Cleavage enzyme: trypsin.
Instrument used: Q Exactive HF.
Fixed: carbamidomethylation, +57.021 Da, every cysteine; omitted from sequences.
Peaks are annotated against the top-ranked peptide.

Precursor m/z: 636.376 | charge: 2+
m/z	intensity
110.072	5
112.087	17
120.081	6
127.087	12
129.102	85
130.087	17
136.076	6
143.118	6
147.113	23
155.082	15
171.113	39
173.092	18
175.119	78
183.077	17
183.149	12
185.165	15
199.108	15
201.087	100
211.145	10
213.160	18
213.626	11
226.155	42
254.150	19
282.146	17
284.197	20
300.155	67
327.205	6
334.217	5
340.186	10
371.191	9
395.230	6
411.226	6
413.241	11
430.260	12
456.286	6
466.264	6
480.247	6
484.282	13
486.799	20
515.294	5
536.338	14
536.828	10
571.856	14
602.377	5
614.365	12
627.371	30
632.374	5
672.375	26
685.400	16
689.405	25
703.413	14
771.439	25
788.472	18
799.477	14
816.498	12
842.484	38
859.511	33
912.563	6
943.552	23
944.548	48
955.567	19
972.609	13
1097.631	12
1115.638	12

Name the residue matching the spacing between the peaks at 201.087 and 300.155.
They sit 99.068 apart, and that matches valine (V) (residue mass 99.068).

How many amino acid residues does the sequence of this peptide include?
Number of residues: 12.

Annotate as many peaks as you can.
Imm-R-NH3 at 112.09, internal-AV-CO at 143.12, internal-AV at 171.11, a2+ at 173.09, y1+ at 175.12, b2-H2O+ at 183.08, internal-VI-CO at 185.17, b2+ at 201.09, internal-VI at 213.16, b3-H2O+ at 282.15, internal-AVI at 284.20, b3+ at 300.16, b4-H2O+ at 395.23, b4+ at 413.24, y8++ at 430.26, a5+ at 456.29, b5-H2O+ at 466.26, b5+ at 484.28, y9++ at 486.80, y10++ at 536.34, y11++ at 571.86, y5+ at 602.38, p-H2O++ at 627.37, y6-NH3+ at 672.38, y6+ at 689.41, b8+ at 771.44, y7+ at 788.47, y8-NH3+ at 842.48, y8+ at 859.51, y9-NH3+ at 955.57, y9+ at 972.61, b11+ at 1097.63

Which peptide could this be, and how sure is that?
EAVIAVSTAVRR
How sure: 0.99